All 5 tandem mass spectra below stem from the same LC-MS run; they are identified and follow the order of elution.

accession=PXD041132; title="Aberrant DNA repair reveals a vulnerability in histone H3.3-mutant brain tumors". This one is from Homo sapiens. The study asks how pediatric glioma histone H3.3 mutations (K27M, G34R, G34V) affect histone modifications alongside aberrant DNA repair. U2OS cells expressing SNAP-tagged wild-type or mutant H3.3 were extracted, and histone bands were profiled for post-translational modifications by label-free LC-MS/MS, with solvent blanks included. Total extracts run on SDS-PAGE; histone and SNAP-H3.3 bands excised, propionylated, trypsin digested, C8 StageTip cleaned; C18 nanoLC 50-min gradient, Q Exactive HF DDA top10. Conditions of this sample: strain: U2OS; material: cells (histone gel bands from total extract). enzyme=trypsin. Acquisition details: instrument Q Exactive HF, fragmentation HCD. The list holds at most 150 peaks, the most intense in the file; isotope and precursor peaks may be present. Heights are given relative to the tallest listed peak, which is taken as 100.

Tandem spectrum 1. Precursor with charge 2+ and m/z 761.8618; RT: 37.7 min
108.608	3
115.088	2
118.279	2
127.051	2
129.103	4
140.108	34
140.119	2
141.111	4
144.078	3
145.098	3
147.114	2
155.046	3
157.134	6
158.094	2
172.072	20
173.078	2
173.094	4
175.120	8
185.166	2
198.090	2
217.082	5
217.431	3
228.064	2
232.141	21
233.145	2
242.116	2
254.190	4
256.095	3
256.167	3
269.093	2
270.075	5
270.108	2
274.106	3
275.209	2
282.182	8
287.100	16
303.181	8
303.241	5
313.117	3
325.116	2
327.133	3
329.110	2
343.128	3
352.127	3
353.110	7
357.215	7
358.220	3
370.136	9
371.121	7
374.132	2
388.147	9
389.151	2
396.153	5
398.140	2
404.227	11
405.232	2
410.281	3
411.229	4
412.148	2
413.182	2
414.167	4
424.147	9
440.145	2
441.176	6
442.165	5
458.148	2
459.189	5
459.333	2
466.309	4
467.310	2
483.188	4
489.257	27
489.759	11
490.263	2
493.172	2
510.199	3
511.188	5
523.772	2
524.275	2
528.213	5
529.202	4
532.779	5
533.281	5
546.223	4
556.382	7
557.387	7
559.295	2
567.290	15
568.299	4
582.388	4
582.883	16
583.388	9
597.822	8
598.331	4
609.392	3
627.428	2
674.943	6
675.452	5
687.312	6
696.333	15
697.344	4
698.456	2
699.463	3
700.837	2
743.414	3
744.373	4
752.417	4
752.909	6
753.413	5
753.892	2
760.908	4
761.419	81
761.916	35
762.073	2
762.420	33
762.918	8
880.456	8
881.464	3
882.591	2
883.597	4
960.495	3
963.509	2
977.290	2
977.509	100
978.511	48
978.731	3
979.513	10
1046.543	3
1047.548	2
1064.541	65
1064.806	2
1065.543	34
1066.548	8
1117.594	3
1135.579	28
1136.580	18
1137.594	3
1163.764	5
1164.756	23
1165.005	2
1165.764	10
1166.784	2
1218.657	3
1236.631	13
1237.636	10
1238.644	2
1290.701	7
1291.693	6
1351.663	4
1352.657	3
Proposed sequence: NGDTASPK(prop)EYTAGR (confidence 90%)
Explained intensity: 53%
Neutral mass: 1521.709 Da
Ion assignments: 144.078: a2; 145.098: internal-TA-CO; 155.046: b2-NH3; 158.094: y1-NH3; 172.072: b2; 173.078: b2 iso1; 173.094: internal-TA; 175.120: y1; 217.082: internal-DT; 232.141: y2; 233.145: y2 iso1; 254.190: internal-PK(prop)-CO; 256.095: internal-GDT-H2O; 269.093: b3-H2O; 270.075: b3-NH3; 274.106: internal-GDT; 282.182: internal-PK(prop); 287.100: b3; 303.181: y3; 370.136: b4-H2O; 371.121: b4-NH3; 388.147: b4; 389.151: b4 iso1; 404.227: y4; 405.232: y4 iso1; 411.229: internal-PK(prop)E; 441.176: b5-H2O; 459.189: b5; 489.257: y8++; 489.759: y8++ iso1; 490.263: y8++ iso2; 523.772: y9-H2O++; 524.275: y9-H2O++ iso1; 532.779: y9++; 533.281: y9++ iso1; 546.223: b6; 567.290: y5; 568.299: y5 iso1; 696.333: y6; 880.456: y7; 881.464: y7 iso1; 977.509: y8; 978.511: y8 iso1; 979.513: y8 iso2; 1064.541: y9; 1065.543: y9 iso1; 1066.548: y9 iso2; 1135.579: y10; 1136.580: y10 iso1; 1236.631: y11; 1237.636: y11 iso1; 1238.644: y11 iso2; 1351.663: y12; 1352.657: y12 iso1

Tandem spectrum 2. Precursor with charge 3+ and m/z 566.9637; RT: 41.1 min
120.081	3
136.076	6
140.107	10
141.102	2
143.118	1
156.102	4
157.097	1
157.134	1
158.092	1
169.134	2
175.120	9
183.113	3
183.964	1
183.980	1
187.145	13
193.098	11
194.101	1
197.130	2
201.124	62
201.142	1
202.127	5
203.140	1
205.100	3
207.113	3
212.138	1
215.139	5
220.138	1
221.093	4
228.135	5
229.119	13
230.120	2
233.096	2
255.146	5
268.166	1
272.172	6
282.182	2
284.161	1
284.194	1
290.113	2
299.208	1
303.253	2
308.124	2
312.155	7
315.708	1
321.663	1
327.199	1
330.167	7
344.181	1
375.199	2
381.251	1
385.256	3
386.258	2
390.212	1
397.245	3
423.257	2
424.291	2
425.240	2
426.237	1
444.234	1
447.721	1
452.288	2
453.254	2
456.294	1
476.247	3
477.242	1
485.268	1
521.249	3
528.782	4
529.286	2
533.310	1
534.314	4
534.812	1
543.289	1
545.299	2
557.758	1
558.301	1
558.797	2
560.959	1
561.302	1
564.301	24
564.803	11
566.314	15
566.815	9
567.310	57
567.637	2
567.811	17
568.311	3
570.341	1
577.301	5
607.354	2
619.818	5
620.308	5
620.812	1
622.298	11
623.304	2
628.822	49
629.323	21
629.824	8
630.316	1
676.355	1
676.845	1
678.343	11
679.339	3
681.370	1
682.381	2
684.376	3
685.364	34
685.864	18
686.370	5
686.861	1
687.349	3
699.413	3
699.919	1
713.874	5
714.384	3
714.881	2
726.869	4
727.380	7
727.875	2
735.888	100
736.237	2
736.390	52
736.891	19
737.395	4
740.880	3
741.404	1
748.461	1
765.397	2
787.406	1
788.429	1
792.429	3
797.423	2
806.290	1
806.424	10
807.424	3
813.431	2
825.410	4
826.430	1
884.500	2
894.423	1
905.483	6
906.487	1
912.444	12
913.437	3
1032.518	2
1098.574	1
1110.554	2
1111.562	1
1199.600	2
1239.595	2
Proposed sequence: DITLEASRENNK(prop)PR (confidence 90%)
Explained intensity: 61%
Neutral mass: 1697.869 Da
Ion assignments: 158.092: y1-NH3; 175.120: y1; 187.145: internal-IT-CO; 197.130: internal-IT-H2O; 201.124: a2; 202.127: a2 iso1; 215.139: internal-IT; 220.138: y3-NH3++; 229.119: b2; 230.120: b2 iso1; 255.146: y2-NH3; 272.172: y2; 282.182: internal-K(prop)P; 312.155: b3-H2O; 330.167: b3; 344.181: internal-TLE; 425.240: b4-H2O; 456.294: y3; 485.268: y7++; 528.782: y8++; 529.286: y8++ iso1; 560.959: p-H2O+++; 564.301: y9++; 564.803: y9++ iso1; 570.341: y4; 619.818: y10-H2O++; 620.308: y10-NH3++; 620.812: y10-NH3++ iso1; 622.298: b11++; 628.822: y10++; 629.323: y10++ iso1; 629.824: y10++ iso2; 676.355: y11-H2O++; 676.845: y11-NH3++; 684.376: y5; 685.364: y11++; 685.864: y11++ iso1; 686.370: y11++ iso2; 727.380: y12-NH3++; 727.875: y12-NH3++ iso1; 735.888: y12++; 736.390: y12++ iso1; 736.891: y12++ iso2; 737.395: y12++ iso3; 792.429: y13++; 813.431: y6

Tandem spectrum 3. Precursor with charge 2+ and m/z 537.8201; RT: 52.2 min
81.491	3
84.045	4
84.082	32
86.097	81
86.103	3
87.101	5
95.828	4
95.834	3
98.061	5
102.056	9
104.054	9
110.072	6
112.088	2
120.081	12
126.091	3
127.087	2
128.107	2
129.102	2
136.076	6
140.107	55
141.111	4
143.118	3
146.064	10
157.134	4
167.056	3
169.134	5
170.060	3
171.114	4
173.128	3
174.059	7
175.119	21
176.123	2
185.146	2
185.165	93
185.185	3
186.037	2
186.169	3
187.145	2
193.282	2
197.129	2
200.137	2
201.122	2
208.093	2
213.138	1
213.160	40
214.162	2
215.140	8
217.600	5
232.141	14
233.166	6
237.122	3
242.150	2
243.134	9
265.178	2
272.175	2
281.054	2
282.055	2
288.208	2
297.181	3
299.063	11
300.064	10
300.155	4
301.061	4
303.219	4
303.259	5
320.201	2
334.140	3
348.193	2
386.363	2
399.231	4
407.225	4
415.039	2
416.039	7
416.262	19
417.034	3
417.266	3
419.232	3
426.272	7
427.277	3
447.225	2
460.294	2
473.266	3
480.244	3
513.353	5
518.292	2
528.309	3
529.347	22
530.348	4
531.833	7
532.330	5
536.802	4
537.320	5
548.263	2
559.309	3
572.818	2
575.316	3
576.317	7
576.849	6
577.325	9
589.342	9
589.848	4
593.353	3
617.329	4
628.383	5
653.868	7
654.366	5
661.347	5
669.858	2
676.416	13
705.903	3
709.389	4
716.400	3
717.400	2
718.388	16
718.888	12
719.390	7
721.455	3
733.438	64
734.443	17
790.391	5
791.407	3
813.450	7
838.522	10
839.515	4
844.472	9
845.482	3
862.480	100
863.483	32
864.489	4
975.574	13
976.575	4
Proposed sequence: VLEGFIK(prop)GR (confidence 90%)
Explained intensity: 56%
Neutral mass: 1073.626 Da
Ion assignments: 84.045: imm(E-H2O); 86.097: imm(L/I); 87.101: imm(L/I) iso1; 102.056: imm(E); 112.088: imm(R-NH3); 120.081: imm(F); 175.119: y1; 176.123: y1 iso1; 185.165: a2; 186.169: a2 iso1; 213.160: b2; 214.162: b2 iso1; 215.140: internal-LE-CO; 232.141: y2; 242.150: internal-K(prop)G; 243.134: internal-LE; 265.178: y4++; 300.155: internal-LEG; 334.140: internal-EGF; 416.262: y3; 417.266: y3 iso1; 447.225: internal-LEGF; 529.347: y4; 530.348: y4 iso1; 676.416: y5; 733.438: y6; 734.443: y6 iso1; 844.472: y7-H2O; 845.482: y7-H2O iso1; 862.480: y7; 863.483: y7 iso1; 864.489: y7 iso2; 975.574: y8; 976.575: y8 iso1

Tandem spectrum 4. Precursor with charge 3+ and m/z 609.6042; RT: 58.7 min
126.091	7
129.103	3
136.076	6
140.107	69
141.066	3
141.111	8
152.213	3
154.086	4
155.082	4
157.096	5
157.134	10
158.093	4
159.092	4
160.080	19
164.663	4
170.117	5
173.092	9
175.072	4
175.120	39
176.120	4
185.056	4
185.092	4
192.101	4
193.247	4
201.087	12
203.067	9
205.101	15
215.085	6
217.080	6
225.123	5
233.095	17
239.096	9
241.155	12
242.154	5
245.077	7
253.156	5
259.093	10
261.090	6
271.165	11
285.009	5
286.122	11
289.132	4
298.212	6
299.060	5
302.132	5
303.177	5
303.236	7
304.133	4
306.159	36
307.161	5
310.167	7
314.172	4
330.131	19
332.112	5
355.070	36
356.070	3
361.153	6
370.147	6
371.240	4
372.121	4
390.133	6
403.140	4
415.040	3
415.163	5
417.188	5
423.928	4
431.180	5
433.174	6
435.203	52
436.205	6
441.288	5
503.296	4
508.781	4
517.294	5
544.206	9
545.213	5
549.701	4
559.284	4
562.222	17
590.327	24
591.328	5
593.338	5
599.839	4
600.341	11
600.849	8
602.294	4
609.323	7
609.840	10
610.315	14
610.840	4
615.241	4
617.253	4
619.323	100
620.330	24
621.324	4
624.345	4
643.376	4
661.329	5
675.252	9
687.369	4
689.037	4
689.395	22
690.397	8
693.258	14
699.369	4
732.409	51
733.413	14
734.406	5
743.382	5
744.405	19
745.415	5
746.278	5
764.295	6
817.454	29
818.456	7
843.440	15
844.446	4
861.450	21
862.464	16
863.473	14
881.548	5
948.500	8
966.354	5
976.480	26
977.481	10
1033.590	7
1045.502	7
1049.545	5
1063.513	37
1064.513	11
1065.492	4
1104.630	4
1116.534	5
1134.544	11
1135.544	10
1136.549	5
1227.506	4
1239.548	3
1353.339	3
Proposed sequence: MTAEEMASDELK(prop)EMR (confidence 90%)
Explained intensity: 55%
Neutral mass: 1825.791 Da
Ion assignments: 155.082: internal-TA-H2O; 158.093: y1-NH3; 173.092: internal-TA; 175.072: internal-SD-CO; 175.120: y1; 185.056: internal-SD-H2O; 201.087: internal-AE; 203.067: internal-SD; 205.101: a2; 215.085: b2-H2O; 217.080: internal-DE-CO; 233.095: b2; 245.077: internal-DE; 259.093: internal-EE; 261.090: internal-EM; 286.122: b3-H2O; 289.132: y2-NH3; 298.212: internal-LK(prop); 302.132: internal-TAE; 304.133: b3; 306.159: y2; 307.161: y2 iso1; 310.167: y4++; 314.172: internal-K(prop)E; 330.131: internal-AEE; 332.112: internal-SDE; 372.121: internal-EEM-H2O; 390.133: internal-EEM; 415.163: b4-H2O; 417.188: y3-H2O; 431.180: internal-TAEE; 433.174: b4; 435.203: y3; 436.205: y3 iso1; 544.206: b5-H2O; 545.213: b5-H2O iso1; 562.222: b5; 602.294: y4-NH3; 619.323: y4; 620.330: y4 iso1; 675.252: b6-H2O; 693.258: b6; 732.409: y5; 733.413: y5 iso1; 764.295: b7; 843.440: y6-H2O; 844.446: y6-H2O iso1; 861.450: y6; 966.354: b9; 976.480: y7; 977.481: y7 iso1; 1045.502: y8-H2O; 1063.513: y8; 1064.513: y8 iso1; 1116.534: y9-H2O; 1134.544: y9; 1135.544: y9 iso1; 1136.549: y9 iso2

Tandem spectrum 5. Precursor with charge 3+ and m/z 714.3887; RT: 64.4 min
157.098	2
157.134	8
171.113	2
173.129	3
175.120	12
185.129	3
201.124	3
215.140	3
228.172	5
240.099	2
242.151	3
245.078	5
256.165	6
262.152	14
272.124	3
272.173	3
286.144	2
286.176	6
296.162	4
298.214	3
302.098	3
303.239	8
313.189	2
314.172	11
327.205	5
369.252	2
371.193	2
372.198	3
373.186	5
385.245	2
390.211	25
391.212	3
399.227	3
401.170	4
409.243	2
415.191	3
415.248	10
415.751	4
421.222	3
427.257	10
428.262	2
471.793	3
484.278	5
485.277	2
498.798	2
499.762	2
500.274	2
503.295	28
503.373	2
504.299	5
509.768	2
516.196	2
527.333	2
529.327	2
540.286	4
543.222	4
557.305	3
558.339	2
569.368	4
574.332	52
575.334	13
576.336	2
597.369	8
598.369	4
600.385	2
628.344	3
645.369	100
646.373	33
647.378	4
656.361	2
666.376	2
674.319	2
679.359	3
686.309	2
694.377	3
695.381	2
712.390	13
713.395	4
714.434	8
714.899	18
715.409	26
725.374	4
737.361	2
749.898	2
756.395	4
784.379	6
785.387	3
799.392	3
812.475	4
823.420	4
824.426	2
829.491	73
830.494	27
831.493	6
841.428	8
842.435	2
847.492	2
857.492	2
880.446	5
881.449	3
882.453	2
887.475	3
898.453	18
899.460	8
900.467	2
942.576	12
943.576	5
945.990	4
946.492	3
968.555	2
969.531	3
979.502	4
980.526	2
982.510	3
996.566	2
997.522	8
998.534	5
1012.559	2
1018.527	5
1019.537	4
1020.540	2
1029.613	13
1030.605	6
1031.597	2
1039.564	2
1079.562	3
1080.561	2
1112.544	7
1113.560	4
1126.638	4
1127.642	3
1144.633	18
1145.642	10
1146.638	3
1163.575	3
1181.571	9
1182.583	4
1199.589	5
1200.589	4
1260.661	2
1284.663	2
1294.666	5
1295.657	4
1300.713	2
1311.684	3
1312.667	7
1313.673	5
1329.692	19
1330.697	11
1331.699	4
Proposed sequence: (prop)-KELGLDEGVDSLK(prop)AAIQSR (confidence 90%)
Explained intensity: 73%
Neutral mass: 2140.144 Da
Ion assignments: 157.098: internal-GV; 157.134: a1; 171.113: internal-LG; 173.129: internal-SL-CO; 175.120: y1; 185.129: b1; 201.124: internal-SL; 228.172: internal-K(prop)A-CO; 242.151: internal-IQ; 245.078: internal-DE; 256.165: internal-K(prop)A; 262.152: y2; 272.124: internal-GVD; 286.176: a2; 296.162: b2-H2O; 298.214: internal-LK(prop); 302.098: internal-DEG; 313.189: internal-AIQ; 314.172: b2; 327.205: internal-K(prop)AA; 369.252: internal-LK(prop)A; 372.198: y3-H2O; 373.186: y3-NH3; 385.245: internal-SLK(prop); 390.211: y3; 391.212: y3 iso1; 399.227: internal-LGLD; 401.170: internal-DEGV; 409.243: b3-H2O; 415.248: y7++; 415.751: y7++ iso1; 421.222: b7++; 427.257: b3; 428.262: b3 iso1; 471.793: y8++; 484.278: b4; 485.277: b4 iso1; 500.274: internal-DSLK(prop); 503.295: y4; 504.299: y4 iso1; 557.305: y5-NH3; 574.332: y5; 575.334: y5 iso1; 576.336: y5 iso2; 628.344: y6-NH3; 645.369: y6; 646.373: y6 iso1; 647.378: y6 iso2; 694.377: b6-H2O; 695.381: b6-H2O iso1; 712.390: b6; 713.395: b6 iso1; 823.420: b7-H2O; 824.426: b7-H2O iso1; 829.491: y7; 830.494: y7 iso1; 831.493: y7 iso2; 841.428: b7; 842.435: b7 iso1; 880.446: b8-H2O; 881.449: b8-H2O iso1; 882.453: b8-H2O iso2; 898.453: b8; 899.460: b8 iso1; 900.467: b8 iso2; 942.576: y8; 943.576: y8 iso1; 969.531: a9; 997.522: b9; 1029.613: y9; 1112.544: b10; 1144.633: y10; 1145.642: y10 iso1; 1146.638: y10 iso2; 1181.571: b11-H2O; 1182.583: b11-H2O iso1; 1199.589: b11; 1200.589: b11 iso1; 1284.663: a12; 1294.666: b12-H2O; 1312.667: b12; 1313.673: b12 iso1